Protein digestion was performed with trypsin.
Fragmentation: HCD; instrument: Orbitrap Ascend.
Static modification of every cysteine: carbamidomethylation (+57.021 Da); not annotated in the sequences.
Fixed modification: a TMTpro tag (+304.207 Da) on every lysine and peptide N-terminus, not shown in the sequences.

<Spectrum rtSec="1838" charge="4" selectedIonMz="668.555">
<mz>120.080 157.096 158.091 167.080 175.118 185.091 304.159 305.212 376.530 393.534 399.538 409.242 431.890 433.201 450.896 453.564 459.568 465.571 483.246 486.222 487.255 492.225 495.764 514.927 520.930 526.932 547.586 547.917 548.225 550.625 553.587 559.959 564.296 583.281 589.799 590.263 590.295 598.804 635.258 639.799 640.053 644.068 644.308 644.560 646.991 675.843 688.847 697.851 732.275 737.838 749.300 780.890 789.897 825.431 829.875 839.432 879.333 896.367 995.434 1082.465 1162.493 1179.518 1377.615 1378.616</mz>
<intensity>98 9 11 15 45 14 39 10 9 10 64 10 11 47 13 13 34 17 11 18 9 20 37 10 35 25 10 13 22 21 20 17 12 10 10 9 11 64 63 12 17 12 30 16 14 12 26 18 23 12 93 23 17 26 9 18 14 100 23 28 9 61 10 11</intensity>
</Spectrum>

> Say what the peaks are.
{"896.367": "y7", "120.080": "imm(F)", "749.300": "y6", "598.804": "b7-98(2+)", "635.258": "y5", "1179.518": "y10", "433.201": "y3", "175.118": "y1", "304.159": "y2", "495.764": "b5(2+)", "1082.465": "y9", "732.275": "y6-17", "995.434": "y8", "548.225": "y4", "839.432": "b12-98(2+)", "697.851": "b9-98(2+)", "789.897": "b11-98(2+)", "167.080": "int(PS-18)", "185.091": "int(PS)", "879.333": "y7-17", "564.296": "b6(2+)", "737.838": "b9-18(2+)", "1378.616": "y12 iso1", "158.091": "y1-17", "1377.615": "y12", "305.212": "tag ion", "157.096": "int(PS-28)", "829.875": "b11-18(2+)", "376.530": "b6(3+)", "487.255": "b5-17(2+)", "1162.493": "y10-17", "590.263": "y10(2+)"}

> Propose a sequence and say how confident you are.
ERERDHS[Phospho]PTPSVFNSDEER
Probability: 98%

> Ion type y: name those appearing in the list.
y1, y2, y3, y4, y5, y6, y7, y8, y9, y10 and y12.

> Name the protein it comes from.
Pre-mRNA 3'-end-processing factor FIP1 (FIP1L1, Q6UN15, Homo sapiens), residues 486 to 504 (shared; other genes: 1).